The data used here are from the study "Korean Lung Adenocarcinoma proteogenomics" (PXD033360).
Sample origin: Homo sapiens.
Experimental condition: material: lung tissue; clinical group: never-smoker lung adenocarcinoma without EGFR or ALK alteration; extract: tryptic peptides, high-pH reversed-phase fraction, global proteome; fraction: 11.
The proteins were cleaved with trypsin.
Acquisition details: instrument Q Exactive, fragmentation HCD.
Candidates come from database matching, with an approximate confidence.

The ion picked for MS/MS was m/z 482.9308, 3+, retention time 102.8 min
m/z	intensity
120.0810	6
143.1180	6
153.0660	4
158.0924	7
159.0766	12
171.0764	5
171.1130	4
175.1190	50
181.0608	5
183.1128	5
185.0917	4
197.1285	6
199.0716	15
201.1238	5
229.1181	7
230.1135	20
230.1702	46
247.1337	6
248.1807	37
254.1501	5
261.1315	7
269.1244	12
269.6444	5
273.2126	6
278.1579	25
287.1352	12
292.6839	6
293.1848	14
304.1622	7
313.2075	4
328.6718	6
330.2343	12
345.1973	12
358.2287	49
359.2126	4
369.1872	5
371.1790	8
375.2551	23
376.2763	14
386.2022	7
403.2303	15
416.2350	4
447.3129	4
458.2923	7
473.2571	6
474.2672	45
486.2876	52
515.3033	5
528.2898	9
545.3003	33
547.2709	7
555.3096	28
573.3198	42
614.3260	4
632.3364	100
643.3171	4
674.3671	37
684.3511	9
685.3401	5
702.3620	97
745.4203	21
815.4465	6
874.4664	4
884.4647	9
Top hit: [TMT6plex]-QQSEISAAVER 99%
PTMs: a TMT 6/10/11-plex tag on the N-terminus
Molecular formula: C57[13C]4H104N17[15N]O22
Precursor error: +2.0 ppm
Explained intensity: 73%
Cleavages seen: 10 of 10
Protein: Protein PRRC2C (PRRC2C, Q9Y520)
Species: Homo sapiens
Ion assignments: y1 at 175.1190; y2 at 304.1622; y3 at 403.2303; y4 at 474.2672; y5 at 545.3003; y6 at 632.3364; y7 at 745.4203; y8 at 874.4664; b1 at 358.2287; b2 at 486.2876; b3 at 573.3198; b4 at 702.3620; b5 at 815.4465; y1-NH3 at 158.0924; y2-NH3 at 287.1352; y3-NH3 at 386.2022; y6-H2O at 614.3260; b3-H2O at 555.3096; b4-H2O at 684.3511; b4-NH3 at 685.3401; b6-H2O at 884.4647; a1 at 330.2343; a2 at 458.2923; a4 at 674.3671; int. AV-CO at 143.1180; int. SA at 159.0766; int. AV at 171.1130; int. IS-H2O at 183.1128; int. IS at 201.1238; int. VE at 229.1181; int. SAA at 230.1135; intact tag at 230.1702